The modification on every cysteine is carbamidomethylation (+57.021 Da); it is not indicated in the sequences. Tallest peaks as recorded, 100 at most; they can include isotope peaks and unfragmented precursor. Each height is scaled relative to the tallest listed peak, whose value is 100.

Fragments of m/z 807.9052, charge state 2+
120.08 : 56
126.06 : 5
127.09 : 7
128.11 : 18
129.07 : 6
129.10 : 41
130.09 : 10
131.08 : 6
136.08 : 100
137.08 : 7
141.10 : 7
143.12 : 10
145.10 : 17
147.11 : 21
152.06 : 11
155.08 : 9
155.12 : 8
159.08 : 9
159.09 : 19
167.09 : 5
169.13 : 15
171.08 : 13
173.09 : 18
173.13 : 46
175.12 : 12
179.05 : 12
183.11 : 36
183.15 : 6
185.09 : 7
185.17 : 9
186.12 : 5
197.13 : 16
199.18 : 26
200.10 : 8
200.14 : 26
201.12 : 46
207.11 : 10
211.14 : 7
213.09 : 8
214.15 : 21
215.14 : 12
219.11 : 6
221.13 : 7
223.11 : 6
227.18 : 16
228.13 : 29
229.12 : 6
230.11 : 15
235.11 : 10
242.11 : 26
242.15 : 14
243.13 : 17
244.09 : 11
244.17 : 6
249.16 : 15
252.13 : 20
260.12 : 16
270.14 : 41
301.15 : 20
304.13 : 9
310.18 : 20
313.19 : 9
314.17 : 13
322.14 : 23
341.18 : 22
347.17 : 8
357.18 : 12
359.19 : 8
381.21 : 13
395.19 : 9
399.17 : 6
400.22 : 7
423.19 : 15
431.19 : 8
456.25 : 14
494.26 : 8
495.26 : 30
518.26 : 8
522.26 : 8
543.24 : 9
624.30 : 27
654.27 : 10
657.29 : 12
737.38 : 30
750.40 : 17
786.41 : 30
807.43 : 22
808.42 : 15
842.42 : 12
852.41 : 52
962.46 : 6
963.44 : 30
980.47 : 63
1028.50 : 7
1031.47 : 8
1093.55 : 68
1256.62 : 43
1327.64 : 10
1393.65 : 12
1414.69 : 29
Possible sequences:
  VTSAYLQDIENAYK [99%]
Modified residues: none
Calculated mass: 1613.7937 Da
Precursor error: +1.3 ppm
Intensity explained: 58%
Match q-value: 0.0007
Source protein: NADH dehydrogenase [ubiquinone] 1 alpha subcomplex subunit 10, mitochondrial (Ndufa10, Q99LC3)
Residues: 229-242
Species: Mus musculus
Neutral mass: 1613.796 Da
Order not fixed by the main ion series: V1-T2, S3-A4
Peak assignments:
129.10: y1-H2O
130.09: y1-NH3
131.08: SA-CO internal
136.08: Y immonium
137.08: Y immonium isotope
147.11: y1
159.08: SA internal
173.13: a2
183.11: b2-H2O
201.12: b2
207.11: AY-CO internal
214.15: LQ-CO internal
215.14: IE-CO internal
229.12: DI internal
235.11: AY internal
242.11: TSA-H2O internal
242.15: LQ internal
243.13: IE internal
244.09: QD internal
260.12: TSA internal
270.14: b3-H2O
304.13: SAY-H2O internal
310.18: y2
322.14: SAY internal
341.18: b4-H2O
357.18: LQD internal
359.19: b4
381.21: y3
423.19: TSAY internal
494.26: a5
495.26: y4
522.26: b5
624.30: y5
737.38: y6
852.41: y7
962.46: y8-H2O
963.44: y8-NH3
980.47: y8
1093.55: y9
1256.62: y10
1414.69: y12

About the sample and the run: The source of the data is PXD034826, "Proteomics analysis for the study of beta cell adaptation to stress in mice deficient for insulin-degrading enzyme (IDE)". Source species: Mus musculus. Digested with trypsin. Mass spectrometer used: timsTOF. Fragments with a clear isotope pattern were recalculated as singly charged ions.